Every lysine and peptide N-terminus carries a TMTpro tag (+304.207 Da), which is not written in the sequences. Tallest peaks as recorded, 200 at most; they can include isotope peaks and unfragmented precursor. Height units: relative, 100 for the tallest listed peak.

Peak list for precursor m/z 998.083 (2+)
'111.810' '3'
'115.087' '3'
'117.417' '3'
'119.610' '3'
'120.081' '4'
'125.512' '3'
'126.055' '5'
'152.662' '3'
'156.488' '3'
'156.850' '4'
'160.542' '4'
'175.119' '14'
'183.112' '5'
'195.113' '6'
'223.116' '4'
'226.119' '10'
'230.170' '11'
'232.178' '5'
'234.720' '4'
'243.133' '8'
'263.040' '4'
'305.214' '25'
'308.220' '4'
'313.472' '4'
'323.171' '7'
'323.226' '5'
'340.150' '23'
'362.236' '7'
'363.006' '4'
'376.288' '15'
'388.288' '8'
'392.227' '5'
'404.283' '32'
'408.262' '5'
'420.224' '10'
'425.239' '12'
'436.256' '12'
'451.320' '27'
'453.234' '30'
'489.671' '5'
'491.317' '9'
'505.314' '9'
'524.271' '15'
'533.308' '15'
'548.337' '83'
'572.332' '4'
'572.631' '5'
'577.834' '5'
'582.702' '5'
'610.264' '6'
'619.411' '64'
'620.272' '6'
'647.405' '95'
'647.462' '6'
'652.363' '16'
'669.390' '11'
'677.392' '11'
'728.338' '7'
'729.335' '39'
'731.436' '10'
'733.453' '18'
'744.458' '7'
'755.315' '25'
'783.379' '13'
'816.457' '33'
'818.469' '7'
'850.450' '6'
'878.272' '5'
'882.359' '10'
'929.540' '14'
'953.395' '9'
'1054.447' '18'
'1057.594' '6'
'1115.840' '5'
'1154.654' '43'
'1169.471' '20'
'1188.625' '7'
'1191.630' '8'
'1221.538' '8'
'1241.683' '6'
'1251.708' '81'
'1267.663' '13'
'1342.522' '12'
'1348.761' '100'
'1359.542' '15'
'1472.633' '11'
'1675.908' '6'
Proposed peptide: VSGVPPPQIFW[Dioxidation]K, probability 0.90
Formula: C83[13C]14H149N17[15N]4O23
Bonds covered: 11 of 11
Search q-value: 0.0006
From protein: Palladin (Palld, Q9ET54)
Location: 1282-1293
Neutral mass: 1994.151 Da
Matched peaks:
ion	m/z
imm. F	120.081
internal PP	195.113
internal PQ	226.119
cleaved tag	305.214
internal PPQ	323.171
a1+	376.288
b1+	404.283
internal PPPQ	420.224
internal PPQI	436.256
y1+	451.320
b2+	491.317
internal PPPQI	533.308
b3+	548.337
y6++	577.834
a4+	619.411
b4+	647.405
y2-NH3+	652.363
y2+	669.390
b5+	744.458
y3+	816.457
y4+	929.540
y5+	1057.594
y6+	1154.654
y7+	1251.708
y8+	1348.761

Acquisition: Origin (species): Mus musculus. Recorded for this sample: strain: C57BL/6J; genotype: wild type; mixed in run: ages 6, 15, 24 and 30 months. The proteins were cleaved with trypsin. Mass spectrometer: Orbitrap Fusion Lumos.